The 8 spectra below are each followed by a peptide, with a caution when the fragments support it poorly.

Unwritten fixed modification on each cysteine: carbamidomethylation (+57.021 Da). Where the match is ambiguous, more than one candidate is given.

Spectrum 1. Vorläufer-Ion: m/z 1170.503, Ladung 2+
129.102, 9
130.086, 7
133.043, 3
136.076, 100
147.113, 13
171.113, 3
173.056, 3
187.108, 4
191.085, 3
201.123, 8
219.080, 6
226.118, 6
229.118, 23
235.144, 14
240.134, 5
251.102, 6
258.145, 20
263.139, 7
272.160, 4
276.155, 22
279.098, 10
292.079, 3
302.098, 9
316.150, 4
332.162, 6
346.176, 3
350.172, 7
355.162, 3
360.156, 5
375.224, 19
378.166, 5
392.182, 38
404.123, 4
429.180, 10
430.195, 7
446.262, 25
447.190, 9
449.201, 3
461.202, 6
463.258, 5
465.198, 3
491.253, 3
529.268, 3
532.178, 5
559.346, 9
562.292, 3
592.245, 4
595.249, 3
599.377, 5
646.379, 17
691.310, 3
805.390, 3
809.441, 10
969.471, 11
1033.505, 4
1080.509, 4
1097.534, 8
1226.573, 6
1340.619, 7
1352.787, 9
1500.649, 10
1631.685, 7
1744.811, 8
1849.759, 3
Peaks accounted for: 147.113 [y_1 +K] | 276.155 [y_2 +E] | 375.224 [y_3 +V] | 446.262 [y_4 +A] | 559.346 [y_5 +L] | 646.379 [y_6 +S] | 809.441 [y_7 +Y] | 969.471 [y_8 +C] | 1097.534 [y_9 +Q] | 1226.573 [y_10 +E] | 1340.619 [y_11 +N] | 1500.649 [y_12 +C] | 1631.685 [y_13 +M] | 1849.759 [y_15 +SM] | 229.118 [b_2 +LD] | 392.182 [b_3 +Y] | 491.253 [b_4 +V] | 129.102 [y_1-H2O] | 130.086 [y_1-NH3] | 258.145 [y_2-H2O] | 1080.509 [y_9-NH3] | 691.310 [b_6-H2O] | 201.123 [a_2] | 463.258 [a_4] | 171.113 [int. AV] | 187.108 [int. VS] | 191.085 [int. SM-CO] | 219.080 [int. SM] | 235.144 [int. YV-CO] | 251.102 [int. YS] | 263.139 [int. YV] | 272.160 [int. SLA] | 279.098 [int. DY] | 292.079 [int. MC] | 332.162 [int. YVS-H2O] | 350.172 [int. YVS] | 378.166 [int. DYV] | 404.123 [int. CNE] | 465.198 [int. DYVS] | 133.043 [immonium C(cam)] | 136.076 [immonium Y]
Proposed sequence: LDYVSMMCNEQCYSLAVEK, high
Molecular formula: C98H154N24O34S4
Theoretical neutral mass: 2338.9942 Da
Share of listed intensity explained: 80%
Bonds covered: 16 of 18
Observed mass: 2338.991 Da

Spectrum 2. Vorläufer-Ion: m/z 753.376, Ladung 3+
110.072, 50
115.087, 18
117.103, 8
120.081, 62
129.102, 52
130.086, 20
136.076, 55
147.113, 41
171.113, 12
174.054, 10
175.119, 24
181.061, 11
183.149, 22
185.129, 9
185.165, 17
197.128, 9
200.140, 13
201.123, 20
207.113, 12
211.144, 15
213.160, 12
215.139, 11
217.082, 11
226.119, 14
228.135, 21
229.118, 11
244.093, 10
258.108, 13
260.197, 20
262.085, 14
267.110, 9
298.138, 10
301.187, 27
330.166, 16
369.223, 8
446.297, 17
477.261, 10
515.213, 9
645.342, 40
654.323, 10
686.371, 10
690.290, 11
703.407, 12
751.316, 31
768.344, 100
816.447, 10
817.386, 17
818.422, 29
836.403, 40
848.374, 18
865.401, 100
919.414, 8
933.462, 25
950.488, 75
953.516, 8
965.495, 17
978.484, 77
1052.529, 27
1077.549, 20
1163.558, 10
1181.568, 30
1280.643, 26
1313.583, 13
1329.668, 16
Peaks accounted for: 147.113 [y_1 +K] | 260.197 [y_2 +L] | 446.297 [y_4 +SV] | 703.407 [y_6 +QE] | 818.422 [y_7 +D] | 965.495 [y_8 +F] | 1052.529 [y_9 +S] | 1181.568 [y_10 +E] | 1280.643 [y_11 +V] | 768.344 [b_6] | 865.401 [b_7 +P] | 978.484 [b_8 +L] | 1077.549 [b_9 +V] | 129.102 [y_1-H2O] | 130.086 [y_1-NH3] | 215.139 [y_4-NH3++] | 686.371 [y_6-NH3] | 1163.558 [y_10-H2O] | 751.316 [b_6-NH3] | 848.374 [b_7-NH3] | 950.488 [a_8] | 183.149 [int. PL-CO] | 185.165 [int. LV-CO] | 201.123 [int. LD-CO] | 211.144 [int. PL] | 213.160 [int. LV] | 217.082 [int. ES] | 229.118 [int. LD] | 244.093 [int. DQ] | 258.108 [int. QE] | 110.072 [immonium H] | 120.081 [immonium F]
Proposed sequence: KLDHCNPLVESFDQESVLK, high
Molecular formula: C98H156N26O33S
Theoretical neutral mass: 2257.1049 Da
Share of listed intensity explained: 66%
Bonds covered: 11 of 18
Observed mass: 2257.106 Da

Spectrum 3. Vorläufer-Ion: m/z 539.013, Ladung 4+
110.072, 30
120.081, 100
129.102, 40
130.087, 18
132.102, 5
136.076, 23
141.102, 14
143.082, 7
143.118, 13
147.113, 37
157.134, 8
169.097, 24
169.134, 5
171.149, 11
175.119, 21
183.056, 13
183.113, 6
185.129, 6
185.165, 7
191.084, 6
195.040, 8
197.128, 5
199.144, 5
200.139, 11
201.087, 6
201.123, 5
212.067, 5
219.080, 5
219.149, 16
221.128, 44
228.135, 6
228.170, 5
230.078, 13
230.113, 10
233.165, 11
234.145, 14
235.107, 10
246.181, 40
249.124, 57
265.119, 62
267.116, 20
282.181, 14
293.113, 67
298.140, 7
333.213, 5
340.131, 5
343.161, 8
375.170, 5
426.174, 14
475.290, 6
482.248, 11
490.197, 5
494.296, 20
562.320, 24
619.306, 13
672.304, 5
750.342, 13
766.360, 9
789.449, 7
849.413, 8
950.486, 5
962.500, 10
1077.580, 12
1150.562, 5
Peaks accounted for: 175.119 [y_1 +R] | 230.078 [b_2 +DN] | 343.161 [b_3 +I] | 490.197 [b_4 +M[+15.9949]] | 750.342 [y_6-CH4SO] | 849.413 [y_7-CH4SO] | 962.500 [y_8-CH4SO] | 212.067 [b_2-H2O] | 110.072 [immonium H]
Proposed sequence: DNIM[+15.9949]NIEPAILVM[+15.9949]HHSMR, very low; alternatively DNIM[+15.9949]NIEPAILVMHHSM[+15.9949]R, very low; alternatively DNIMNIEPAILVM[+15.9949]HHSM[+15.9949]R, very low
Localization is not certain.
Observed mass: 2152.023 Da

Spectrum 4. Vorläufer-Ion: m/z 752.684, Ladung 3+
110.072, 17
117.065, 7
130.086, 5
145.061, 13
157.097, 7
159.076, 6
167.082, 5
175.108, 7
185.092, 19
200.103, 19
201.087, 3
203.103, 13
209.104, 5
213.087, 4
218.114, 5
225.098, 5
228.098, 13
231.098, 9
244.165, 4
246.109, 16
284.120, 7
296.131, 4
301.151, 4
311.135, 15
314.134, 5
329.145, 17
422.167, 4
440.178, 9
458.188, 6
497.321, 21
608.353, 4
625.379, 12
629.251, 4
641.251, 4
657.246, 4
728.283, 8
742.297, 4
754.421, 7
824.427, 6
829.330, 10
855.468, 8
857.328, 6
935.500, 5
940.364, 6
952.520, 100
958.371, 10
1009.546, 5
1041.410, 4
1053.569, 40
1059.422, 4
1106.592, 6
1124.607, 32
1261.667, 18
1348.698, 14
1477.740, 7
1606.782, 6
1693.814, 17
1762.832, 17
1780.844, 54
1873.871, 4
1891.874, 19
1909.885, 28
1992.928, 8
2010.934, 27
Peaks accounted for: 244.165 [y_2 +PK] | 497.321 [y_4 +PR] | 625.379 [y_5 +Q] | 754.421 [y_6 +E] | 855.468 [y_7 +T] | 952.520 [y_8 +P] | 1053.569 [y_9 +T] | 1124.607 [y_10 +A] | 1261.667 [y_11 +H] | 1348.698 [y_12 +S] | 1477.740 [y_13 +E] | 1606.782 [y_14 +E] | 1693.814 [y_15 +S] | 1780.844 [y_16 +S] | 1909.885 [y_17 +E] | 2010.934 [y_18 +T] | 145.061 [b_2 +SG] | 246.109 [b_3 +T] | 130.086 [y_1-NH3] | 608.353 [y_5-NH3] | 935.500 [y_8-NH3] | 1106.592 [y_10-H2O] | 1762.832 [y_16-H2O] | 1891.874 [y_17-H2O] | 1992.928 [y_18-H2O] | 228.098 [b_3-H2O] | 329.145 [b_4-H2O] | 458.188 [b_5-H2O] | 117.065 [a_2] | 218.114 [a_3] | 159.076 [int. GT] | 175.108 [int. TT-CO] | 185.092 [int. TT-H2O] | 203.103 [int. TT] | 209.104 [int. HA] | 213.087 [int. TE-H2O] | 225.098 [int. SH] | 231.098 [int. TE] | 110.072 [immonium H]
Proposed sequence: SGTTESSEESHATPTEQPRPK, high
Molecular formula: C91H146N28O39
Theoretical neutral mass: 2255.0302 Da
Share of listed intensity explained: 79%
Bonds covered: 17 of 20
Organism: Spodoptera frugiperda
Observed mass: 2255.030 Da

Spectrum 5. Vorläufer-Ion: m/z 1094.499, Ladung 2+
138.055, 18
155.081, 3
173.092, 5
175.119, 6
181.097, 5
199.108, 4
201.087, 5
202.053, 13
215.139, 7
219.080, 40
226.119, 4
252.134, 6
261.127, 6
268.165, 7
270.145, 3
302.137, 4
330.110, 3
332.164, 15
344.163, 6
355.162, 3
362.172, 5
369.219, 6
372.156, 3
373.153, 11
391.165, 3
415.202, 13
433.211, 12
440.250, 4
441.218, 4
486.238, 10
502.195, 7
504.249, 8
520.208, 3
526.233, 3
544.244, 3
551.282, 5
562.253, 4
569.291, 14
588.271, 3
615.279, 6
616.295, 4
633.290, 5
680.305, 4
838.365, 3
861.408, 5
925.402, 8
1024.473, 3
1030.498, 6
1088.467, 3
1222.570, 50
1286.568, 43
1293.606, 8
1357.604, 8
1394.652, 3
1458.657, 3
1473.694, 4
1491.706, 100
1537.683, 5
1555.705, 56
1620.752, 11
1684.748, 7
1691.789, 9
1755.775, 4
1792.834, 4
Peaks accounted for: 175.119 [y_1 +R] | 680.305 [y_5] | 838.365 [y_7 +SA] | 925.402 [y_8 +S] | 1088.467 [y_9 +Y] | 1286.568 [y_11 +PT] | 1357.604 [y_12 +A] | 1458.657 [y_13 +T] | 1555.705 [y_14 +P] | 1684.748 [y_15 +E] | 1755.775 [y_16 +A] | 219.080 [b_2 +AM[+15.9949]] | 332.164 [b_3 +L] | 433.211 [b_4 +T] | 504.249 [b_5 +A] | 633.290 [b_6 +E] | 861.408 [y_8-CH4SO] | 1024.473 [y_9-CH4SO] | 1222.570 [y_11-CH4SO] | 1293.606 [y_12-CH4SO] | 1394.652 [y_13-CH4SO] | 1491.706 [y_14-CH4SO] | 1537.683 [y_14-H2O] | 1620.752 [y_15-CH4SO] | 1691.789 [y_16-CH4SO] | 1792.834 [y_17-CH4SO] | 155.081 [b_2-CH4SO] | 268.165 [b_3-CH4SO] | 415.202 [b_4-H2O] | 440.250 [b_5-CH4SO] | 486.238 [b_5-H2O] | 569.291 [b_6-CH4SO] | 615.279 [b_6-H2O] | 173.092 [int. TA] | 181.097 [int. PT-H2O] | 199.108 [int. PT] | 201.087 [int. AE] | 215.139 [int. LT] | 252.134 [int. PTA-H2O] | 261.127 [int. M[+15.9949]L] | 270.145 [int. PTA] | 302.137 [int. TAE] | 344.163 [int. M[+15.9949]LT-H2O] | 362.172 [int. M[+15.9949]LT]
Proposed sequence: AM[+15.9949]LTAEPTAPTYSSATQM[+15.9949]ER, high
Molecular formula: C90H146N24O35S2
Theoretical neutral mass: 2186.9824 Da
Share of listed intensity explained: 83%
Bonds covered: 13 of 19
Organism: Spodoptera frugiperda
Observed mass: 2186.983 Da

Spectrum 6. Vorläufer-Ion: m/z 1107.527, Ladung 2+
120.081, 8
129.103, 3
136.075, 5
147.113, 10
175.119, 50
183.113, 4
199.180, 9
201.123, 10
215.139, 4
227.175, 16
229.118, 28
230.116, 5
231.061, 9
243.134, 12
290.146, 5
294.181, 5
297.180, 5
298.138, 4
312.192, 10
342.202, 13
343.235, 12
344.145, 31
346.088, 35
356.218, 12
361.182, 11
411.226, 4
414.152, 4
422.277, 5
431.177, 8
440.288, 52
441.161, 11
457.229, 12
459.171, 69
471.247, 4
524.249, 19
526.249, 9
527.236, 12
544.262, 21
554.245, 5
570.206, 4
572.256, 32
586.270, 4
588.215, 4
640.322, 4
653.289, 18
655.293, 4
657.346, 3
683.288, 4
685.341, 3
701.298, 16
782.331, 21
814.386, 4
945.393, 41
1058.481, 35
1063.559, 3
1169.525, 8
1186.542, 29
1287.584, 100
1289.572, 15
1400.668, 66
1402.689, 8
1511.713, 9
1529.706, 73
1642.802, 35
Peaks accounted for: 175.119 [y_1 +R] | 290.146 [y_2 +D] | 361.182 [y_3 +A] | 524.249 [y_4 +Y] | 653.289 [y_5 +E] | 782.331 [y_6 +E] | 945.393 [y_7 +Y] | 1058.481 [y_8 +L] | 1186.542 [y_9 +Q] | 1287.584 [y_10 +T] | 1400.668 [y_11 +I] | 1529.706 [y_12 +E] | 1642.802 [y_13 +L] | 229.118 [b_2 +LD] | 344.145 [b_3 +D] | 459.171 [b_4 +D] | 572.256 [b_5 +L] | 685.341 [b_6 +L] | 814.386 [b_7 +E] | 1511.713 [y_12-H2O] | 441.161 [b_4-H2O] | 554.245 [b_5-H2O] | 201.123 [a_2] | 431.177 [a_4] | 544.262 [a_5] | 657.346 [a_6] | 199.180 [int. LL-CO] | 215.139 [int. IT] | 227.175 [int. LL] | 230.116 [int. TQ] | 231.061 [int. DD] | 243.134 [int. LE] | 342.202 [int. DLL] | 346.088 [int. DDD] | 356.218 [int. LLE] | 457.229 [int. DDLL] | 471.247 [int. DLLE] | 136.075 [immonium Y]
Proposed sequence: LDDDLLEITQLYEEYADR, high
Molecular formula: C97H148N22O37
Theoretical neutral mass: 2213.0376 Da
Share of listed intensity explained: 80%
Bonds covered: 16 of 17
Observed mass: 2213.039 Da

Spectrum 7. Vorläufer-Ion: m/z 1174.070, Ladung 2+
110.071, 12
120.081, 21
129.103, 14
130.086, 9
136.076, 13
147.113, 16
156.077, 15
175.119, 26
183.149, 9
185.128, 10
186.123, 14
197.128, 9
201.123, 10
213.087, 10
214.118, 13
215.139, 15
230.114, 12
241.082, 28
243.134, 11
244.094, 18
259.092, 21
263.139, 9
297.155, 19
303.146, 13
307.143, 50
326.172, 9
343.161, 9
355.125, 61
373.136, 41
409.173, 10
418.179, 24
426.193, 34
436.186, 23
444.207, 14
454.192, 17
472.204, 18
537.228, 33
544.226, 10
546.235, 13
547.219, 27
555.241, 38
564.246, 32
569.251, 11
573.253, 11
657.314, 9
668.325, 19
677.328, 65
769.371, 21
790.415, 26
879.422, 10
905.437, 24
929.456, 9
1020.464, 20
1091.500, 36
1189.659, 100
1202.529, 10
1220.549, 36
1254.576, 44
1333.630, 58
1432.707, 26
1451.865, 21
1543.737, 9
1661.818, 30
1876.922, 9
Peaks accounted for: 147.113 [y_1 +K] | 307.143 [y_2 +C] | 436.186 [y_3 +E] | 564.246 [y_4 +Q] | 677.328 [y_5 +L] | 790.415 [y_6 +I] | 905.437 [y_7 +D] | 1020.464 [y_8 +D] | 1091.500 [y_9 +A] | 1220.549 [y_10 +E] | 1333.630 [y_11 +L] | 1432.707 [y_12 +V] | 1661.818 [y_14 +TQ] | 259.092 [b_2 +EE] | 373.136 [b_3 +N] | 472.204 [b_4 +V] | 573.253 [b_5 +T] | 129.103 [y_1-H2O] | 130.086 [y_1-NH3] | 418.179 [y_3-H2O] | 546.235 [y_4-H2O] | 547.219 [y_4-NH3] | 1202.529 [y_10-H2O] | 1543.737 [y_13-NH3] | 879.422 [y_15-NH3++] | 929.456 [y_16-H2O++] | 241.082 [b_2-H2O] | 355.125 [b_3-H2O] | 454.192 [b_4-H2O] | 555.241 [b_5-H2O] | 668.325 [b_6-H2O] | 769.371 [b_7-H2O] | 444.207 [a_4] | 186.123 [int. NV-CO] | 197.128 [int. TL-H2O] | 201.123 [int. VT] | 214.118 [int. NV] | 215.139 [int. TL] | 230.114 [int. TQ] | 243.134 [int. LE] | 244.094 [int. EN] | 343.161 [int. ENV]
Proposed sequence: EENVTLTQVLEADDILQECK, high
Molecular formula: C98H163N25O39S
Theoretical neutral mass: 2346.1261 Da
Share of listed intensity explained: 68%
Bonds covered: 17 of 19
Observed mass: 2346.125 Da

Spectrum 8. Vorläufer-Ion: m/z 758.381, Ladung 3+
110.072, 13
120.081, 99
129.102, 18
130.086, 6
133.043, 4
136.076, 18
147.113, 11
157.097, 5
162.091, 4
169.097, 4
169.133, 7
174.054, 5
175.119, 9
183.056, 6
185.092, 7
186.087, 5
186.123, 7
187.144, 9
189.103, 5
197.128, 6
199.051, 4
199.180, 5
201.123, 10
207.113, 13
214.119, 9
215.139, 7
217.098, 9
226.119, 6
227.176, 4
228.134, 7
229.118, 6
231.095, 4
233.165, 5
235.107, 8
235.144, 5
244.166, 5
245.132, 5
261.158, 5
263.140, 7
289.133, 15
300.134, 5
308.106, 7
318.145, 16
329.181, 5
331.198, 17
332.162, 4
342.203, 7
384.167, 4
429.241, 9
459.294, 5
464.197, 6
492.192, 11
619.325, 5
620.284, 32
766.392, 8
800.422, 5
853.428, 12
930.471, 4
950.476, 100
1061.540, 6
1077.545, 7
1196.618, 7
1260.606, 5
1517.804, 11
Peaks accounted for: 147.113 [y_1 +K] | 331.198 [y_3 +PS] | 459.294 [y_4 +K] | 619.325 [y_5 +C] | 766.392 [y_6 +F] | 853.428 [y_7 +S] | 950.476 [y_8 +P] | 1196.618 [y_10 +FV] | 235.107 [b_2 +FS] | 129.102 [y_1-H2O] | 130.086 [y_1-NH3] | 157.097 [y_3-H2O++] | 217.098 [b_2-H2O] | 318.145 [b_3-H2O] | 930.471 [b_9-H2O] | 207.113 [a_2] | 169.133 [int. VP-CO] | 185.092 [int. PS] | 186.087 [int. NA] | 186.123 [int. NV-CO] | 187.144 [int. TL-CO] | 197.128 [int. VP] | 214.119 [int. NV] | 215.139 [int. TL] | 228.134 [int. LN] | 231.095 [int. TE] | 289.133 [int. CK] | 308.106 [int. FC] | 329.181 [int. TLN] | 332.162 [int. PSF] | 492.192 [int. PSFC] | 620.284 [int. PSFCK] | 120.081 [immonium F] | 133.043 [immonium C(cam)]
Proposed sequence: FSTLNVNATEFVPSFCKPSK, fairly high
Molecular formula: C103H157N25O31S
Theoretical neutral mass: 2272.1198 Da
Share of listed intensity explained: 71%
Bonds covered: 9 of 19
Organism: Spodoptera frugiperda
Observed mass: 2272.121 Da

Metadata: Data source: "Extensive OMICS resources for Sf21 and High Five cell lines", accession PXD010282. The study covers Spodoptera frugiperda and Trichoplusia ni. The protease here was trypsin. Where isotope peaks gave a fragment's charge, it was converted to its singly charged m/z.